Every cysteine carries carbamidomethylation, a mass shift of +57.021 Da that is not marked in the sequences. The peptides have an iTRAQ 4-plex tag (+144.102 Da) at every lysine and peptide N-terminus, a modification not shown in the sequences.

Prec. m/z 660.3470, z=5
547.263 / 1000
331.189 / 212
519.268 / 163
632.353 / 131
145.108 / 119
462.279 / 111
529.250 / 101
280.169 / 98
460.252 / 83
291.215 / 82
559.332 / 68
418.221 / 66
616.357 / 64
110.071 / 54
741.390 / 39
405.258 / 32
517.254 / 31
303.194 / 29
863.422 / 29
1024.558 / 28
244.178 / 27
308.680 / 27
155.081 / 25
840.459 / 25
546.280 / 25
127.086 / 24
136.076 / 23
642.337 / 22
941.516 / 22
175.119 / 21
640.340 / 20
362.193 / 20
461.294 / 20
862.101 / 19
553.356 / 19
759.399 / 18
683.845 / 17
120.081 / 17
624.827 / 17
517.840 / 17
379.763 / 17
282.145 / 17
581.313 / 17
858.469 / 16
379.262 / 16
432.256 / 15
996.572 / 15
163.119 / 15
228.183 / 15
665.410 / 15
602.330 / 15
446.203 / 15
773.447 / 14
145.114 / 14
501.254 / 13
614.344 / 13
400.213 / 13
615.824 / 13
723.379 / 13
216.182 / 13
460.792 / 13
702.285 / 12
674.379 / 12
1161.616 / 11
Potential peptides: {"VSEPTTVPFDVRPGGVVHSFSQDVGPGNK": "90%"}
Elemental formula: C141[13C]6H229N39[15N]2O45 | Calculated mass: 3296.7033 Da | Error: -1.4 ppm | Intensity explained: 29% | Backbone bonds with an ion: 10 of 28 | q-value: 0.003 | Organism: Mus musculus | Termini: one end was not made by the enzyme
Interpreted peaks:
immonium H	110.071
immonium F	120.081
intact tag	145.108
a1	216.182
b1	244.178
y4²⁺	280.169
y1	291.215
y5²⁺	308.680
y2	405.258
a3	432.256
b3	460.252
y3	462.279
y4	559.332
y5	616.357
b5-H2O	640.340
b6-H2O	741.390
b6	759.399
b7-H2O	840.459
b7	858.469
b17²⁺	941.516

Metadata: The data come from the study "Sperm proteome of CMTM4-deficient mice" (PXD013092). Sample from Mus musculus. Sample details: material: sperm; itraq mix: Cmtm4 knockout and wild type. Enzymatic digestion was performed using trypsin. Spectrometer: Q Exactive.